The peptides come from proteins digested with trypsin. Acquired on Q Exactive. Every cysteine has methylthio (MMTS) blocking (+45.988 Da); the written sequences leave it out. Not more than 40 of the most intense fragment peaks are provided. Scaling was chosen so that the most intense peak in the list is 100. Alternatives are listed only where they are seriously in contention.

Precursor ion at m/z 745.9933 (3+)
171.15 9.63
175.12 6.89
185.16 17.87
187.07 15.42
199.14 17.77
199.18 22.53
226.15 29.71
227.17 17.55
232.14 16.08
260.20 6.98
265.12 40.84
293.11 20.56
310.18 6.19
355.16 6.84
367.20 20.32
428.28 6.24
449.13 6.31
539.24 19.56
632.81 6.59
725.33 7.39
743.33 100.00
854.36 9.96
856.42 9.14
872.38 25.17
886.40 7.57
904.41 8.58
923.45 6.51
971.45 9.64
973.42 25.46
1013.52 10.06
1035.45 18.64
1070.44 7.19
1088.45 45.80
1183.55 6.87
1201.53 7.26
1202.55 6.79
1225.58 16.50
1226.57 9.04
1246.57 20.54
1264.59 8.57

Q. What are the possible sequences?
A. YEPKPDSSMLDTEGFGDGYK
Reliability: 99%

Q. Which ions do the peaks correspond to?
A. 187.07 (EG internal) | 226.15 (PK internal) | 265.12 (a2) | 293.11 (b2) | 310.18 (y2) | 367.20 (y3) | 539.24 (y5) | 743.33 (y7) | 854.36 (y8-H2O) | 872.38 (y8) | 886.40 (b8-H2O) | 904.41 (b8) | 973.42 (y9) | 1035.45 (b9) | 1070.44 (y10-H2O) | 1088.45 (y10) | 1201.53 (y11)

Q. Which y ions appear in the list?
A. y2, y3, y5, y7, y8, y9, y10 and y11.

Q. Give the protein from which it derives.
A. Serine/threonine-protein kinase RIO2 (RIO2, P40160), residues 286 to 305.

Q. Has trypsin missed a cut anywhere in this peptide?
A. There are none.